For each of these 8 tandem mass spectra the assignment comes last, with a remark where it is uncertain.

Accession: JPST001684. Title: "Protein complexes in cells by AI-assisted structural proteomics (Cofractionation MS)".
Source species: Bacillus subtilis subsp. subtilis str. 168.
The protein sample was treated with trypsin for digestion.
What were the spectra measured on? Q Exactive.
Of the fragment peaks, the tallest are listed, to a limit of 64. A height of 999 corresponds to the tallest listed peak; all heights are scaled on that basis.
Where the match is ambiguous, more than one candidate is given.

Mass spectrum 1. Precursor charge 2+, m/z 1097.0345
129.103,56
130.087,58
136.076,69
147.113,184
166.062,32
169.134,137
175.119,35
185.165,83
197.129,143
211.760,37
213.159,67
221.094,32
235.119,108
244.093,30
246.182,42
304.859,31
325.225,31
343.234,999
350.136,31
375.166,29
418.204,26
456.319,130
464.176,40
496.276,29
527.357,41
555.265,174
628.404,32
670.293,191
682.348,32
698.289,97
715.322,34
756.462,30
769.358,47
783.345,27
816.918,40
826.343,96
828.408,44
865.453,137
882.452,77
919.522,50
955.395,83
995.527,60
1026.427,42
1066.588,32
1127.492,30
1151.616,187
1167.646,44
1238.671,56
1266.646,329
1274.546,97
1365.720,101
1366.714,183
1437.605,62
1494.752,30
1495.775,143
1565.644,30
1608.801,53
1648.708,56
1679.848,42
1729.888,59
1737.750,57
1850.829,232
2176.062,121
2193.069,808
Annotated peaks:
y1 +K: 147.113
y2 +V: 246.182
y3 +P: 343.234
y4 +L: 456.319
y5 +A: 527.357
y6 +T: 628.404
y7 +Q: 756.462
y8 +Y: 919.522
y9 +F: 1066.588
y10 +T: 1167.646
y11 +A: 1238.671
y13 +QE: 1495.775
y14^2 +H: 816.918
y15 +P: 1729.888
y15^2: 865.453
b2 +YG: 221.094
b3 +E: 350.136
b4 +N: 464.176
b6 +PH: 698.289
b7 +Q: 826.343
b8 +E: 955.395
b9 +A: 1026.427
b10 +T: 1127.492
b11 +F: 1274.546
b12 +Y: 1437.605
b13 +Q: 1565.644
b13^2: 783.345
b15 +TA: 1737.750
b16 +L: 1850.829
y1-H2O: 129.103
y1-NH3: 130.087
y3-H2O: 325.225
b14-H2O: 1648.708
a6: 670.293
precursor: 2193.069
internal-PV-CO: 169.134
internal-PV: 197.129
internal-PH: 235.119
internal-EN: 244.093
Imm-Y: 136.076
Possible identities:
1) YGENPHQEATFYQTALPVK | 0.99
Calculated monoisotopic mass: 2192.0538 Da; Share of listed intensity explained: 71%; Precursor neutral mass: 2192.054 Da

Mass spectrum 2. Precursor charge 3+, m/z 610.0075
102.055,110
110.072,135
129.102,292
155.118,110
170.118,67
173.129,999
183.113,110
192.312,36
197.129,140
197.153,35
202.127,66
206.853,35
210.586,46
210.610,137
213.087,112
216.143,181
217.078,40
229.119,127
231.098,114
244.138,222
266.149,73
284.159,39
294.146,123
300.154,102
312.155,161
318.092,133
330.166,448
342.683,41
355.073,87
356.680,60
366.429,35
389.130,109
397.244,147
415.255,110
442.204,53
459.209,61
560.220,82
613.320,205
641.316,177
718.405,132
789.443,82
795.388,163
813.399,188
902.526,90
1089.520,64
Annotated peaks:
y7: 718.405
y8 +A: 789.443
y9 +L: 902.526
b2 +SR: 244.138
b5 +PYH: 641.316
b6^2 +A: 356.680
b7 +T: 813.399
y1-H2O: 129.102
b5-H2O^2: 312.155
b7-H2O: 795.388
a2: 216.143
a5: 613.320
Imm-H: 110.072
Possible identities:
1) SRPYHATLLAVNSTGLK | 0.90
Calculated monoisotopic mass: 1827.0003 Da; Share of listed intensity explained: 34%; Precursor neutral mass: 1827.001 Da

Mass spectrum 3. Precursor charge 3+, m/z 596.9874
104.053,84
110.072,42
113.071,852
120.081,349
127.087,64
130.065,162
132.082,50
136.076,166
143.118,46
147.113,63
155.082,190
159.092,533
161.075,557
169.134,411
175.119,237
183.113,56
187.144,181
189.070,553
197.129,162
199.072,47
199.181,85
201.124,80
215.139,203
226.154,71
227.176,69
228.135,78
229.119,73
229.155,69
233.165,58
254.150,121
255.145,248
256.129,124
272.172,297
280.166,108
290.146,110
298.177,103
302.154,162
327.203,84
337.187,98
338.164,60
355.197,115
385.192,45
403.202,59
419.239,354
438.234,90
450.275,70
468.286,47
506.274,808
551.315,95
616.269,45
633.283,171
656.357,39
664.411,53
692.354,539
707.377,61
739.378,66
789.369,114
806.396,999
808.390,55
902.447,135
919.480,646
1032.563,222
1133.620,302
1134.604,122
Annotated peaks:
y1 +R: 175.119
y2 +P: 272.172
y3 +F: 419.239
y4 +S: 506.274
y5 +W: 692.354
y6 +N: 806.396
y7 +L: 919.480
y8 +I: 1032.563
y9 +T: 1133.620
b2 +GM: 189.070
b3 +L: 302.154
b4 +T: 403.202
y2-NH3: 255.145
y5-NH3^2: 338.164
y6-NH3: 789.369
y7-NH3: 902.447
b4-H2O: 385.192
b8-H2O: 739.378
a2: 161.075
internal-GP-CO: 127.087
internal-GP: 155.082
internal-PV-CO: 169.134
internal-VT-H2O: 183.113
internal-LT-CO: 187.144
internal-PV: 197.129
internal-IL-CO: 199.181
internal-VT: 201.124
internal-LT: 215.139
internal-IL: 227.176
internal-LN: 228.135
internal-GPV: 254.150
internal-TGP: 256.129
internal-PVT-H2O: 280.166
internal-PVT: 298.177
internal-TGPV: 355.197
Imm-M: 104.053
Imm-F: 120.081
Imm-W: 159.092
Possible identities:
1) GMLTGPVTILNWSFPR | 0.99
Calculated monoisotopic mass: 1787.9393 Da; Share of listed intensity explained: 77%; Precursor neutral mass: 1787.940 Da

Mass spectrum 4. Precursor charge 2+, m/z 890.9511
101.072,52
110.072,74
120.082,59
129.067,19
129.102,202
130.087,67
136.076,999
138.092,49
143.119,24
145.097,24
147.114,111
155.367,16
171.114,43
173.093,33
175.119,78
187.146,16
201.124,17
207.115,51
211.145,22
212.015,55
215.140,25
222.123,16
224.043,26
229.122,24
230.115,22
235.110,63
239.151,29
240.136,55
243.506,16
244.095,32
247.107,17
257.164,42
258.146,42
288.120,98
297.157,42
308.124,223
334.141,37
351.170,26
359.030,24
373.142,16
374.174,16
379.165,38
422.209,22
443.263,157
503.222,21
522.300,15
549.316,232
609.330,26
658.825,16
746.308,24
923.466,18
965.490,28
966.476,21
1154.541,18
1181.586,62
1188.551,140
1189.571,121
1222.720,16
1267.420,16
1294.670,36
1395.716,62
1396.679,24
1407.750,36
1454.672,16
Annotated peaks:
y1 +K: 147.114
y4 +FID: 522.300
y5 +S: 609.330
y8 +EDI: 966.476
y10 +SQ: 1181.586
y11 +L: 1294.670
y12 +T: 1395.716
b2 +TA: 173.093
y1-H2O: 129.102
y1-NH3: 130.087
a2: 145.097
Imm-Q: 101.072
Imm-F: 120.082
Possible identities:
1) TANVTLSQEDISFIDK | 0.90
Calculated monoisotopic mass: 1779.8891 Da; Share of listed intensity explained: 19%; Precursor neutral mass: 1779.888 Da

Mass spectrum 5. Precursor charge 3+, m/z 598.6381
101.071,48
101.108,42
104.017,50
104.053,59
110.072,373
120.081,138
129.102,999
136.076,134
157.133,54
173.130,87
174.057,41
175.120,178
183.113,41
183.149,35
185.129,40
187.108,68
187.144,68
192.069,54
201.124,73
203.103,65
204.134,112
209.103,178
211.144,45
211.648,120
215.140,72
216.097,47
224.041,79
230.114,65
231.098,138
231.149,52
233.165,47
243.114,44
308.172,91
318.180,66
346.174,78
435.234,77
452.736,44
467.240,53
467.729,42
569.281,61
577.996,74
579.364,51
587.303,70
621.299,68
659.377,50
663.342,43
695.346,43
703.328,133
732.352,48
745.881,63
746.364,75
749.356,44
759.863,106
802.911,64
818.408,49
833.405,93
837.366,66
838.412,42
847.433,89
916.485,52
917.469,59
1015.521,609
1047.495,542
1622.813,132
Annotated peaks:
y2 +GK: 204.134
y3 +N: 318.180
y6 +MTA: 621.299
y7 +Q: 749.356
y12^2: 703.328
y13^2 +I: 759.863
y14^2 +F: 833.405
b9^2: 587.303
y1-H2O: 129.102
y2-NH3: 187.108
b5-NH3: 663.342
a1: 101.108
Imm-Q: 101.071
Imm-M: 104.053
Imm-H: 110.072
Imm-F: 120.081
Imm-Y: 136.076
Possible identities:
1) KFIYQDHIQMTANGK | 0.99
Calculated monoisotopic mass: 1792.8930 Da; Share of listed intensity explained: 38%; Precursor neutral mass: 1792.892 Da

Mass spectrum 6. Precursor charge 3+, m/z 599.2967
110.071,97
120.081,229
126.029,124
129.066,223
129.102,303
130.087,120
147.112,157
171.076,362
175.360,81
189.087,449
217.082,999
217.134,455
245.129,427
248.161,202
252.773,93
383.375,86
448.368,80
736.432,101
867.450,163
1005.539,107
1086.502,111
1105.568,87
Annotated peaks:
y1 +K: 147.112
y2 +T: 248.161
y6: 736.432
y7 +M: 867.450
y9 +TH: 1105.568
b2 +TD: 217.082
y1-H2O: 129.102
y1-NH3: 130.087
a2: 189.087
internal-PF-CO: 217.134
internal-PF: 245.129
Imm-H: 110.071
Imm-F: 120.081
Possible identities:
1) TDVPFMTHMLDLFTK | 0.90
Calculated monoisotopic mass: 1794.8685 Da; Share of listed intensity explained: 75%; Precursor neutral mass: 1794.868 Da

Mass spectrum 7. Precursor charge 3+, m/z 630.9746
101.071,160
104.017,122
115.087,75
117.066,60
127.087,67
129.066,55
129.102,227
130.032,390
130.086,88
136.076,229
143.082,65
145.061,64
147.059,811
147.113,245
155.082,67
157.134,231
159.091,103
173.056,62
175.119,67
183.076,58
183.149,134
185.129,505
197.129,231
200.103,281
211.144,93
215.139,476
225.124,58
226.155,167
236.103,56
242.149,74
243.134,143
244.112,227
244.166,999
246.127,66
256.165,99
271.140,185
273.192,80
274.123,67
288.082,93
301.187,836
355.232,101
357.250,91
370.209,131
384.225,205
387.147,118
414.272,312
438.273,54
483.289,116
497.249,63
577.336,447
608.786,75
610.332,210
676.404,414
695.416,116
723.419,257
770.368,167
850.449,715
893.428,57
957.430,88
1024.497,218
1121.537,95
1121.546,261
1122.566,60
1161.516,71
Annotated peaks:
y1 +K: 147.113
y2 +P: 244.166
y3 +G: 301.187
y4 +I: 414.272
y5 +Y: 577.336
y6 +V: 676.404
y7 +C[+71.0371]: 850.449
y8 +C[+71.0371]: 1024.497
y9 +P: 1121.546
b2 +IA: 185.129
b3 +A: 256.165
b4 +Q: 384.225
b5 +V: 483.289
b8 +GDD: 770.368
y1-H2O: 129.102
y1-NH3: 130.086
y2-H2O: 226.155
a2: 157.134
internal-AA-CO: 115.087
internal-GP-CO: 127.087
internal-AA: 143.082
internal-GD-CO: 145.061
internal-GP: 155.082
internal-GD: 173.056
internal-AQ: 200.103
internal-C[+71.0371]V-CO: 246.127
internal-AAQ: 271.140
internal-C[+71.0371]V: 274.123
internal-GDD: 288.082
internal-AAQV: 370.209
Imm-Q: 101.071
Imm-Y: 136.076
Possible identities:
1) IAAQVGDDPC[+71.0371]C[+71.0371]VYIGPK | 0.90
Precursor neutral mass: 1889.902 Da

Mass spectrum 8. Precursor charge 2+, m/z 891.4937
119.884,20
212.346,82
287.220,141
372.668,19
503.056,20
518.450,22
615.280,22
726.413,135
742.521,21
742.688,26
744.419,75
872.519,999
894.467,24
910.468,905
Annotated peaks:
y7: 872.519
b9: 910.468
Possible identities:
1) [Gln->pyro-Glu]-QGGSLKLENLSDRLIR | 0.60
2) another sequence or form | 0.40
Precursor neutral mass: 1780.973 Da